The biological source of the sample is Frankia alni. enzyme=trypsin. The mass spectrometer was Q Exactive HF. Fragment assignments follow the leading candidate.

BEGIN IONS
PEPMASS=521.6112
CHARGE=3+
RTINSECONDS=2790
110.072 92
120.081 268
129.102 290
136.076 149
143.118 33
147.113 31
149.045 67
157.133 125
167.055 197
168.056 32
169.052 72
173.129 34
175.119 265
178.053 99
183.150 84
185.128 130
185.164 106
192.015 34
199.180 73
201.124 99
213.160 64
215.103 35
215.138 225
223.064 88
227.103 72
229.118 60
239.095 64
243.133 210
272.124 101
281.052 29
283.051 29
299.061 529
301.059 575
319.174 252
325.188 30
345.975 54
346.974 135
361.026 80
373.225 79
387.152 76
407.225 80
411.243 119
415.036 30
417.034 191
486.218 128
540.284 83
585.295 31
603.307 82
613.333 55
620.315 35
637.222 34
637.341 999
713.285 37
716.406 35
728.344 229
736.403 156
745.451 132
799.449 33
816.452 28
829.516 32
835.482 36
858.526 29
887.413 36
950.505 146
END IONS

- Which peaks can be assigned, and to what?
  110.072: imm. H, 175.119: y1, 215.138: a2, 243.133: b2, 272.124: internal VDG, 319.174: y5^2, 387.152: internal DGVD, 411.243: y3, 540.284: y4, 620.315: y5-17, 637.341: y5, 728.344: b7, 736.403: y6, 835.482: y7, 950.505: y8

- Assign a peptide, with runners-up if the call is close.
  IEVDGVDVVPEVHR, probability 0.99

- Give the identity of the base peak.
  The ion observed at m/z 637.341 is y5. It represents the last 5 residues (PEVHR), charge 1+.

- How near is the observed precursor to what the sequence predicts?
  Calc. m/z 521.6106, error +1.1 ppm.

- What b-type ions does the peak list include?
  b2 and b7.

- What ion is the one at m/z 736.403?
  The signal at m/z 736.403 is annotated y6: the last 6 residues (VPEVHR), charge 1+.